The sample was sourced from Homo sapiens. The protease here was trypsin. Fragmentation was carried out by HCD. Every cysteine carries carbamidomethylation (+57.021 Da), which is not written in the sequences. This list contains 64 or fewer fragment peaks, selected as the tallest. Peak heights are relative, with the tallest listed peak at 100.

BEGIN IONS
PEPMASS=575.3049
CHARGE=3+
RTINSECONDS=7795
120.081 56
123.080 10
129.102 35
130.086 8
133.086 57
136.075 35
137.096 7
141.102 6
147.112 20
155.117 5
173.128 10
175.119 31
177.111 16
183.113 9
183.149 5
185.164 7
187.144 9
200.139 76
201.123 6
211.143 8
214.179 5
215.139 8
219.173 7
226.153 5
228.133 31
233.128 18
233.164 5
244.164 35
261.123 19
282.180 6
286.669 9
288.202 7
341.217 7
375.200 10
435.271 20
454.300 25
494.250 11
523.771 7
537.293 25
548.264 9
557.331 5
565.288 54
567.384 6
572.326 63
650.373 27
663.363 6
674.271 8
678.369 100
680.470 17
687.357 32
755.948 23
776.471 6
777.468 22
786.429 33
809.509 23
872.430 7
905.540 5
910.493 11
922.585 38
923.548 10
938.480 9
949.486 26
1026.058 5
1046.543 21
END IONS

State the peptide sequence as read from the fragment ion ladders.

The precursor at m/z 575.3049 with charge 3+ has a neutral mass of 1722.893 Da.

We read the y series from the C-terminus, starting from water plus a proton (19.018):
y1 175.119: +156.101 = R
y2 288.202: +113.083 = L/I
y3 435.271: +147.069 = F
y4 572.326: +137.055 = H
y5 687.357: +115.031 = D
y6 786.429: +99.072 = V
y7 949.486: +163.057 = Y
y8 1046.543: +97.057 = P
End of the y ladder to MH+: 677.36 = residues not identified by this step

b series, N-terminal residue first, counted from a proton (1.007):
b? 494.250: +493.243 = residues not identified by this step
b? 565.288: +71.038 = A
b? 678.369: +113.081 = L/I
b? 938.480: +260.111 = a gap consistent with L/I + M(+15.99), or P + Y

That gives [gap 493.243]ALPYVDHFLR; these steps do not settle the rest. I and L are not distinguished.

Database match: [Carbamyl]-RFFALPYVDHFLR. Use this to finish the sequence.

The gap of 493.243 is [Carbamyl]-RFF, calculated 493.244.
Whole peptide: calculated 1722.899 Da, measured 1722.893.

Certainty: 99%
Marked peaks: 175.119 [y1], 288.202 [y2], 435.271 [y3], 572.326 [y4], 286.669 [y4(2+)], 687.357 [y5], 786.429 [y6], 949.486 [y7], 1046.543 [y8], 523.771 [y8(2+)], 494.250 [b3], 565.288 [b4], 678.369 [b5], 938.480 [b7], 548.264 [b4-NH3], 537.293 [a4], 650.373 [a5], 910.493 [a7], 183.149 [internal-LP-CO], 211.143 [internal-LP], 233.128 [internal-PY-CO], 261.123 [internal-PY], 282.180 [internal-ALP], 120.081 [imm(F)], 136.075 [imm(Y)]